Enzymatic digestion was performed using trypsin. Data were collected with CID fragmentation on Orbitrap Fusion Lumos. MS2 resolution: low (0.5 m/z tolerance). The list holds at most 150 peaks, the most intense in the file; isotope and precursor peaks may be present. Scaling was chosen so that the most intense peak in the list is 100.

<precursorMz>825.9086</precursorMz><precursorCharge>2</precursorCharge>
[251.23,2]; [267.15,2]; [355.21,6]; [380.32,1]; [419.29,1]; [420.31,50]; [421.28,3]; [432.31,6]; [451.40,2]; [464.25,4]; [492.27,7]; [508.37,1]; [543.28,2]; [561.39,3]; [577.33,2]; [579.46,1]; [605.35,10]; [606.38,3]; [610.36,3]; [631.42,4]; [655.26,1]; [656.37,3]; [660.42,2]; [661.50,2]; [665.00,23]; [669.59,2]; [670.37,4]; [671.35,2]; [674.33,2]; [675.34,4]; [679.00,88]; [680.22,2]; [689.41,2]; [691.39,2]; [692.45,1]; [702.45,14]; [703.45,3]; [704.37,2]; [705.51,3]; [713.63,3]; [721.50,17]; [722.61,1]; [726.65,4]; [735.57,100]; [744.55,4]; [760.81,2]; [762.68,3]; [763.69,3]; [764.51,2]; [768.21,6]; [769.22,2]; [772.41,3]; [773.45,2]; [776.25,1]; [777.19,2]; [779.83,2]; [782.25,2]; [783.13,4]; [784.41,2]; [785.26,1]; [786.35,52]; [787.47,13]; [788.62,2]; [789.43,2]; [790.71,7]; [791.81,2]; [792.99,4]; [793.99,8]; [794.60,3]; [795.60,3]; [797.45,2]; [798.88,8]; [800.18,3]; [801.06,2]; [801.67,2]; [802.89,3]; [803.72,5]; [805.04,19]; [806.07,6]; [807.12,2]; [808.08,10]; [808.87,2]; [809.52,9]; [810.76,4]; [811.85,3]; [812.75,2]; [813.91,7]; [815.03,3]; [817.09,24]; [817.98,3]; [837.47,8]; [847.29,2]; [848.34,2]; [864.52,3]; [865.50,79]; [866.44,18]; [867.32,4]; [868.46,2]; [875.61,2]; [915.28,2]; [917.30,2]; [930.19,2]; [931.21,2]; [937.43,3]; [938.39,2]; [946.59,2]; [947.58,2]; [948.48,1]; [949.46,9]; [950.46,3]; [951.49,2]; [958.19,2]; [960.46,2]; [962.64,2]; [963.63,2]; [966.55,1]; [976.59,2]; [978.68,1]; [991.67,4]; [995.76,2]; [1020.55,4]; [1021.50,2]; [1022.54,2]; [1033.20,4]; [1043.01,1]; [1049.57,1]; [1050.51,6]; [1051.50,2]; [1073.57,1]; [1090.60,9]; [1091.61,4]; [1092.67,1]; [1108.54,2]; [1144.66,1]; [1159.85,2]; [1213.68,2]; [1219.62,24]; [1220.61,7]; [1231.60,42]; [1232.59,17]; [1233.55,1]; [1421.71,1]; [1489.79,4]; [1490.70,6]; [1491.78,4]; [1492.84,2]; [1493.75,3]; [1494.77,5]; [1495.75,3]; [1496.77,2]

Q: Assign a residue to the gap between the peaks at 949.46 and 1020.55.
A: The two peaks differ by 71.09; this matches alanine (A), residue mass 71.04.

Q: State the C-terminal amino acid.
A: Tyrosine (Y)

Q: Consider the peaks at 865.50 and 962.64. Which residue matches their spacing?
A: Gap of 97.14 observed, consistent with residue mass 97.05 for proline (P).

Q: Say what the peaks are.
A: 432.31 y3 +HLY, 561.39 y4 +E, 786.35 y6 +PQ, 949.46 y7 +Y, 1020.55 y8 +A, 1231.60 y10 +PN, 420.31 b1 +[+304.2071]-D, 631.42 b3 +PN, 702.45 b4 +A, 865.50 b5 +Y, 962.64 b6 +P, 1090.60 b7 +Q, 1219.62 b8 +E, 679.00 b9 2+ +H, 735.57 b10 2+ +L, 543.28 y4-H2O, 837.47 a5, 817.09 precursor-H2O 2+, 421.28 b1 isotope, 703.45 b4 isotope, 787.47 y6 isotope, 866.44 b5 isotope, 950.46 y7 isotope, 1021.50 y8 isotope, 1091.61 b7 isotope, 1220.61 b8 isotope, 1232.59 y10 isotope

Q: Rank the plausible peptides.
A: [+304.2071]-DPNAYPQEHLY
Confidence: 99%
Other candidates: none

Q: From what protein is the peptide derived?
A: Methylosome subunit pICln (Clns1a, Q04753), residues 69 to 79.

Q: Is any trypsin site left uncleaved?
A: Missed sites: 0.

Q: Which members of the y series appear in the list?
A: y3, y4, y6, y7, y8 and y10.

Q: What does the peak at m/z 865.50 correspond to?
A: It is b5 at m/z 865.50: the first 5 residues (DPNAY), charge 1+.